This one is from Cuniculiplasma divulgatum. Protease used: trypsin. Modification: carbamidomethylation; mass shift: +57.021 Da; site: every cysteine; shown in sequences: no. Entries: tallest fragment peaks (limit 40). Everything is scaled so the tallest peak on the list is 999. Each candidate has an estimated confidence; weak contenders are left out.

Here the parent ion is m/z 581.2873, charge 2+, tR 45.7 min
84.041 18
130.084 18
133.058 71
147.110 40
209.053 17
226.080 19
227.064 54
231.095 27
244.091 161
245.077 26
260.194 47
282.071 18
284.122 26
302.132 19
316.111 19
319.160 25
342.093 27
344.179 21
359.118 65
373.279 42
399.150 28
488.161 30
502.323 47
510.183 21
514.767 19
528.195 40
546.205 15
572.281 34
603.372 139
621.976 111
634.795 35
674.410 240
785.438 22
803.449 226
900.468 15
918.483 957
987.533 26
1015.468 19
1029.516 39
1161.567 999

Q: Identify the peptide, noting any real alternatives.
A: DQDEATELIK
Estimated probability: 99%
Other contenders: nothing close

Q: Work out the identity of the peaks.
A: 147.110 = y1; 226.080 = b2-H2O; 227.064 = b2-NH3; 231.095 = int. TE; 244.091 = b2; 245.077 = int. DE; 260.194 = y2; 284.122 = int. EAT-H2O; 302.132 = int. EAT; 316.111 = int. DEA; 342.093 = b3-NH3; 344.179 = int. TEL; 359.118 = b3; 373.279 = y3; 488.161 = b4; 502.323 = y4; 514.767 = y9-H2O^2; 572.281 = prec-H2O^2; 603.372 = y5; 674.410 = y6; 785.438 = y7-H2O; 803.449 = y7; 900.468 = y8-H2O; 918.483 = y8; 1015.468 = b9; 1029.516 = y9-NH3; 1161.567 = prec

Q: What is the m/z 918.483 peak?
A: The signal at m/z 918.483 corresponds to y8, namely the last 8 residues (DEATELIK), charge 1+.